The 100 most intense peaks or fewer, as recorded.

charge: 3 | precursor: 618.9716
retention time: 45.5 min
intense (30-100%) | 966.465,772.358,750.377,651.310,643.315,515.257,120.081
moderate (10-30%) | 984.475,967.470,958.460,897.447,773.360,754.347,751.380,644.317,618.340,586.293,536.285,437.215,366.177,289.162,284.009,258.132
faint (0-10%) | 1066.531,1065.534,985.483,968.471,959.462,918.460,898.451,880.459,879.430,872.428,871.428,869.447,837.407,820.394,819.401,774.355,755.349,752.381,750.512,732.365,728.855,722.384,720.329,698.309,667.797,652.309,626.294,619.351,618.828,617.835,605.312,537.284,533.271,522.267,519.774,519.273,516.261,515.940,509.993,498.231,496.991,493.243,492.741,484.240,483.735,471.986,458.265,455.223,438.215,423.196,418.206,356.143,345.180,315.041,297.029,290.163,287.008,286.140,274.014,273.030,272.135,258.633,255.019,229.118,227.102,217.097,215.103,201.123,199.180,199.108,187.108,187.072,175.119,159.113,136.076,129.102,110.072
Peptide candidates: {"DLHAVDVFSVEGAPENR": 0.99}
Modifications: none
Elemental formula: C80H123N23O28
Calculated monoisotopic mass: 1853.8908 Da
Matched intensity: 85%
Bond coverage: 15 of 16
Residues whose order the peaks leave open: D1-L2
Peaks accounted for: 643.315 y_6, 772.358 y_7, 515.257 y_4, 750.377 b_7, 120.081 immonium F, 966.465 b_9-H2O, 651.310 b_6, 644.317 y_6 isotope, 289.162 y_2, 773.360 y_7 isotope, 258.132 y_4 2+, 967.470 b_9-H2O isotope, 536.285 b_5, 437.215 b_4, 984.475 b_9, 586.293 y_5, 366.177 b_3, 897.447 b_8, 751.380 b_7 isotope, 958.460 y_9, 754.347 y_7-H2O, 498.231 y_4-NH3, 159.113 internal-SV-CO, 871.428 y_8, 516.261 y_4 isotope, 175.119 y_1, 483.735 b_9-H2O 2+, 985.483 b_9 isotope, 652.309 b_6 isotope, 187.108 internal-SV, 110.072 immonium H, 898.451 b_8 isotope, 227.102 internal-PE, 1065.534 b_10-H2O, 418.206 y_3, 492.741 b_9 2+, 959.462 y_9 isotope, 722.384 a_7, 258.633 y_4 2+ isotope, 229.118 b_2, 732.365 b_7-H2O, 484.240 b_9-H2O 2+ isotope, 755.349 y_7-H2O isotope, 879.430 b_8-H2O, 286.140 internal-AVD, 272.135 y_2-NH3, 537.284 b_5 isotope, 199.108 internal-PE-CO, 201.123 a_2, 423.196 internal-HAVD, 626.294 y_6-NH3, 215.103 internal-VD, 869.447 a_8, 872.428 y_8 isotope, 187.072 internal-EG, 493.243 b_9 2+ isotope, 438.215 b_4 isotope, 968.471 b_9-H2O 2nd isotope, 1066.531 b_10-H2O isotope, 533.271 b_10-H2O 2+, 290.163 y_2 isotope, 752.381 b_7 2nd isotope

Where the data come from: Biological source: Homo sapiens. Proteolytic enzyme: trypsin. Precursors were fragmented using HCD.